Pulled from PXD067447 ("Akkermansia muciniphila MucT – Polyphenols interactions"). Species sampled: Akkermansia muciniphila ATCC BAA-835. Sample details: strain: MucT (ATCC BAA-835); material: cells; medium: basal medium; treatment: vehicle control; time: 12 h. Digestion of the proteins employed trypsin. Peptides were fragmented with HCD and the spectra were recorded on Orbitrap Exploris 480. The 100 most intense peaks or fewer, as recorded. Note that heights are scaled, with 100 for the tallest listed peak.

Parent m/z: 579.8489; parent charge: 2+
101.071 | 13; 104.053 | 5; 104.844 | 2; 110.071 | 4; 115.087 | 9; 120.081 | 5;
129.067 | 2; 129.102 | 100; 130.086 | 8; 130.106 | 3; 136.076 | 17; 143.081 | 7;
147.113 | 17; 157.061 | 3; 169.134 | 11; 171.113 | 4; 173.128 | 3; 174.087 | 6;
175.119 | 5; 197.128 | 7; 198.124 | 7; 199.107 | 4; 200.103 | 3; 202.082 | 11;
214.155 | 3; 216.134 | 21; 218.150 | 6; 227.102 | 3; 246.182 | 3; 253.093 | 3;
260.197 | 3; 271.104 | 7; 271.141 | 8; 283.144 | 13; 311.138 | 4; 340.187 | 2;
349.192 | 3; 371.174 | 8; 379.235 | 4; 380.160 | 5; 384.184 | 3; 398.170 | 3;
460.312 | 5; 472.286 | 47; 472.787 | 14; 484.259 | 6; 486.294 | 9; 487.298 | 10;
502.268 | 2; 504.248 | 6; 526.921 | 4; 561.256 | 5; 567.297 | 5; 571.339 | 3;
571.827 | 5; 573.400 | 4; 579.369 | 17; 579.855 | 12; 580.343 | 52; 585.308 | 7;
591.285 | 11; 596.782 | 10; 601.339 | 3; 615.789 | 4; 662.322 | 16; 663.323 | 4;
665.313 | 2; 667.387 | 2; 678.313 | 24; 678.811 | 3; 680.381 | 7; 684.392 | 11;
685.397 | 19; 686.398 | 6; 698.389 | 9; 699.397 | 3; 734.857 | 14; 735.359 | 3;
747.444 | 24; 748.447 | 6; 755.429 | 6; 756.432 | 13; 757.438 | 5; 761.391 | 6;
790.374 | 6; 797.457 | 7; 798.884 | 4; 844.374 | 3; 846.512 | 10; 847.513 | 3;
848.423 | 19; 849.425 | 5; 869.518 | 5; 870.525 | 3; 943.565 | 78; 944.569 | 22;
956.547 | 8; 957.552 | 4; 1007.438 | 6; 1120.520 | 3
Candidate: SKPVC[+71.0371]ITLVK (90%)
PTMs: propionamide on C5; Chemical formula: C52H95N13O14S; Monoisotopic mass: 1157.6842 Da; Precursor mass error: -0.8 ppm; Bond coverage: 7 of 9; Organism: Akkermansia muciniphila; Measured neutral mass: 1157.683 Da; Stretches of unproven order: S1-K2, T7-L8
Explained peaks: 147.113: y1, 246.182: y2, 460.312: y4, 573.400: y5, 747.444: y6, 846.512: y7, 943.565: y8, 472.286: y8^2, 216.134: b2, 129.102: y1-18, 130.086: y1-17, 198.124: b2-18, 199.107: b2-17, 571.339: precursor-17^2, 371.174: int(PVC[+71.0371]), 484.259: int(PVC[+71.0371]I), 502.268: int(C[+71.0371]ITL), 585.308: int(PVC[+71.0371]IT), 698.389: int(PVC[+71.0371]ITL), 130.106: y1-18 iso1, 472.787: y8^2 iso1, 699.397: int(PVC[+71.0371]ITL) iso1, 748.447: y6 iso1, 847.513: y7 iso1, 944.569: y8 iso1